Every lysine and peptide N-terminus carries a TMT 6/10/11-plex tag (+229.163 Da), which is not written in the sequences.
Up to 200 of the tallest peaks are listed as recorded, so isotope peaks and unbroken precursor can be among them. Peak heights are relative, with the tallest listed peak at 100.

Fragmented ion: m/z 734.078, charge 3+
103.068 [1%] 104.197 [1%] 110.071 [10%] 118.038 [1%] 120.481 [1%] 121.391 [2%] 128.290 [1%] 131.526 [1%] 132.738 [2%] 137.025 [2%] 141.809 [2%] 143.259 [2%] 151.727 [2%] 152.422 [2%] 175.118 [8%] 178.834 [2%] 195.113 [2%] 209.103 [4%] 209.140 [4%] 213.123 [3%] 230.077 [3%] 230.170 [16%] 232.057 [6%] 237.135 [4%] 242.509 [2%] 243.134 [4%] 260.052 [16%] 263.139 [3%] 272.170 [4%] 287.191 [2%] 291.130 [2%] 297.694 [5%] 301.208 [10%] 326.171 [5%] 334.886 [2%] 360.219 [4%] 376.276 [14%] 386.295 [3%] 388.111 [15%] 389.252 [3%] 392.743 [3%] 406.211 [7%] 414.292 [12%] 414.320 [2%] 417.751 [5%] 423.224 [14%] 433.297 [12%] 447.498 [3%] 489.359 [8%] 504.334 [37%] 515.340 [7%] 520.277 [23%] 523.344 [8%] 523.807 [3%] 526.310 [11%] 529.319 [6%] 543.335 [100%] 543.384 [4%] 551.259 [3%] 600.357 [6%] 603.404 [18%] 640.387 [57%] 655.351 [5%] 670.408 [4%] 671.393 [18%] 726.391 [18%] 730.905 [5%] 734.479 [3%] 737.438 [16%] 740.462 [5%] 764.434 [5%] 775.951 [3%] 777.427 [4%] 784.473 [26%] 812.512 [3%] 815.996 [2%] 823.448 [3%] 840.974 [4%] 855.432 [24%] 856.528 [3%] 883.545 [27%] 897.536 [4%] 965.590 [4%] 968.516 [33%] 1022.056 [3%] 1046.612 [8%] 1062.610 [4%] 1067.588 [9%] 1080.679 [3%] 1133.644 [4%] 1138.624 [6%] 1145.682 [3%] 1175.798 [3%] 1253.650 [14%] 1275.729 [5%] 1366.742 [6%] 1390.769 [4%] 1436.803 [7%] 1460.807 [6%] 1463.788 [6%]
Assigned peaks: 175.12: y1+ | 389.25: y3+ | 526.31: y4+ | 655.35: y5+ | 726.39: y6+ | 855.43: y7+ | 968.52: y8+ | 1067.59: y9+ | 1138.62: y10+ | 1253.65: y11+ | 1366.74: y12+ | 1463.79: y13+ | 301.21: b1+ | 414.29: b2+ | 543.34: b3+ | 640.39: b4+ | 737.44: b5+ | 1062.61: b8+ | 1133.64: b9+ | 386.30: a2+ | 515.34: a3+ | 195.11: int. PP | 243.13: int. IE | 326.17: int. PLD | 423.22: int. PPLD | 520.28: int. PPPLD | 110.07: imm. H | 230.17: cleaved tag
Candidate: AIEPPPLDAVIEAEHTLR (confidence 0.99)
Formula: C96[13C]4H163N24[15N]O30; Theoretical neutral mass: 2199.2102 Da; Intensity explained: 51%; Cleavages seen: 16 of 17; Measured neutral mass: 2199.212 Da; Stretches of unproven order: T16-L17

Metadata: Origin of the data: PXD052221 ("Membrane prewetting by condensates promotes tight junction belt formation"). Organism: Canis lupus familiaris. Sample conditions: strain: MDCK-II. The digesting enzyme was trypsin. Data acquired on Orbitrap Fusion Lumos.